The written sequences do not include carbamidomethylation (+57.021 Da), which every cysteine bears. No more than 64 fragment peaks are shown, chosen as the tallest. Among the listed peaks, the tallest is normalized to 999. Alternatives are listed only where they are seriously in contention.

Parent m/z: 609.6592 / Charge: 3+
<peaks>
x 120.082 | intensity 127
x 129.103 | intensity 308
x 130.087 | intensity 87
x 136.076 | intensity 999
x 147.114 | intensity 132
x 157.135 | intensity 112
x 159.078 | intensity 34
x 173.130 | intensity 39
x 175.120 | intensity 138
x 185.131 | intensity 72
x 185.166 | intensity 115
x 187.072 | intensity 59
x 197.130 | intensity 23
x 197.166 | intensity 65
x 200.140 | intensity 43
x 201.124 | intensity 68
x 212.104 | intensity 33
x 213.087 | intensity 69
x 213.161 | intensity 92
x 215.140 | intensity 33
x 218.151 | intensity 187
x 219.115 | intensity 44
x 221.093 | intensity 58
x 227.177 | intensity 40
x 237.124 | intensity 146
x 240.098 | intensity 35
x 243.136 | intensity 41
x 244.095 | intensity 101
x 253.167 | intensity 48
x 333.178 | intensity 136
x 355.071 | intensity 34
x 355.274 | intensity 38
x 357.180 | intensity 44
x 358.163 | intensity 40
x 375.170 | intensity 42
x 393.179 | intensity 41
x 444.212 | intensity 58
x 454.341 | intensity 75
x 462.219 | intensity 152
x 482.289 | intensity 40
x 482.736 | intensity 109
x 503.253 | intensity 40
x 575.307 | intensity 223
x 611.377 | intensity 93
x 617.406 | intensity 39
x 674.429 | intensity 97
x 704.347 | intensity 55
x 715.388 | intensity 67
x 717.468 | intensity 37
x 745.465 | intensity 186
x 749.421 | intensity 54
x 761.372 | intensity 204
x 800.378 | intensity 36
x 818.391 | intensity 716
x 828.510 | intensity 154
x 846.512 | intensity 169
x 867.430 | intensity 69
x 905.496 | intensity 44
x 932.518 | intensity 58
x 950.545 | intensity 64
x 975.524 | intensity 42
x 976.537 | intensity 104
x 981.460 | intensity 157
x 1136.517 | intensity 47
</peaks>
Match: KILVYGATYGGELEDAK
Estimated confidence: near certain, 99%
Other candidates: none close
PTMs: none; Chemical formula: C83H131N19O27; Calculated monoisotopic mass: 1825.9462 Da; Mass error: +5.2 ppm; Share of listed intensity explained: 74%; Cleavages seen: 14 of 16; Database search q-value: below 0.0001; Order not shown by the fragments: K1-L3
Peak assignments: 136.076 (imm. Y); 818.391 (y8); 129.103 (y1-H2O); 575.307 (y5); 761.372 (y7); 218.151 (y2); 745.465 (b7); 846.512 (b8); 981.460 (y9); 828.510 (b8-H2O); 462.219 (y4); 333.178 (y3); 147.114 (y1); 185.166 (int(LV-CO)); 244.095 (int(GGE)); 674.429 (b6); 213.161 (int(LV)); 130.087 (y1-NH3); 454.341 (b4); 201.124 (y2-NH3); 187.072 (int(GE)); 221.093 (int(YG)); 444.212 (y4-H2O); 704.347 (y6); 1136.517 (y11-NH3); 357.180 (int(GGEL)); 200.140 (y2-H2O); 393.179 (int(YGAT)); 243.136 (int(EL)); 358.163 (int(LED)); 227.177 (int(IL)); 617.406 (b5); 355.274 (b3); 717.468 (a7); 800.378 (y8-H2O); 159.078 (int(GE-CO)); 215.140 (int(EL-CO))

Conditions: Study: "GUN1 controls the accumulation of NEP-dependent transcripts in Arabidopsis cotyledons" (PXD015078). Material from Arabidopsis thaliana was analysed. Conditions of this sample: strain: Col-0; genotype: wild type; material: seedlings (cotyledons); treatment: lincomycin; time: 6 days after sowing; extract: soluble protein fraction. Protein digestion was performed with trypsin. Data were collected on Q Exactive.